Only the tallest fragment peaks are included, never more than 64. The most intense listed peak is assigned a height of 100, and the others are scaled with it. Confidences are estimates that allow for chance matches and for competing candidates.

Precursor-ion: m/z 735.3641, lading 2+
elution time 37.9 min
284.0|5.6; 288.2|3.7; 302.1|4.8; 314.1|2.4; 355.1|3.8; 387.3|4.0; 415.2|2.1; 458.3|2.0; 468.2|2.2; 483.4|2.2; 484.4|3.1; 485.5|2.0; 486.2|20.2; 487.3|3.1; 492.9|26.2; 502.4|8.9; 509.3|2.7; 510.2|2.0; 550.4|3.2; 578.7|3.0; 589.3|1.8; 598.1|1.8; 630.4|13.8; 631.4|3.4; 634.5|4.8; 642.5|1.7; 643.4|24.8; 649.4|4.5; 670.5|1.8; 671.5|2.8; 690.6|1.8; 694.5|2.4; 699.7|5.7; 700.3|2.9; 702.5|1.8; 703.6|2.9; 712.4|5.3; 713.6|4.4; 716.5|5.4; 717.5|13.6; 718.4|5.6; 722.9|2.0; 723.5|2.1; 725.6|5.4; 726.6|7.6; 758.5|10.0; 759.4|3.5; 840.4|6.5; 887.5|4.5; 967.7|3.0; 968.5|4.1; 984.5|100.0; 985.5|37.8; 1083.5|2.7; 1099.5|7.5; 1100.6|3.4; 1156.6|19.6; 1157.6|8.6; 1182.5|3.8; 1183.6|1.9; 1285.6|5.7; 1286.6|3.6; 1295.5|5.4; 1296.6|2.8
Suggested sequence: ALQ(+0.98)GDPEQQDVIR
Posterior probability: 99%
Other contenders: -
Modifications: deamidation on Q3; Chemical formula: C61H100N18O24; Intensity explained: 73%; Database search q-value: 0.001; Order not shown by the fragments: A1-L2, I12-R13
Annotated peaks: 288.2 = y2 | 387.3 = y3 | 502.4 = y4 | 630.4 = y5 | 758.5 = y6 | 887.5 = y7 | 984.5 = y8 | 492.9 = y8^2 | 1099.5 = y9 | 550.4 = y9^2 | 1156.6 = y10 | 1285.6 = y11 | 643.4 = y11^2 | 314.1 = b3 | 486.2 = b5 | 712.4 = b7 | 840.4 = b8 | 968.5 = b9 | 1083.5 = b10 | 1182.5 = b11 | 468.2 = b5-H2O | 458.3 = a5 | 487.3 = b5 iso1 | 631.4 = y5 iso1 | 759.4 = y6 iso1 | 985.5 = y8 iso1 | 1100.6 = y9 iso1 | 1157.6 = y10 iso1 | 1183.6 = b11 iso1 | 1286.6 = y11 iso1

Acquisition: Digested with trypsin. Spectra were recorded on LTQ Orbitrap Velos using CID fragmentation. Fragment m/z values are accurate only to about 0.5.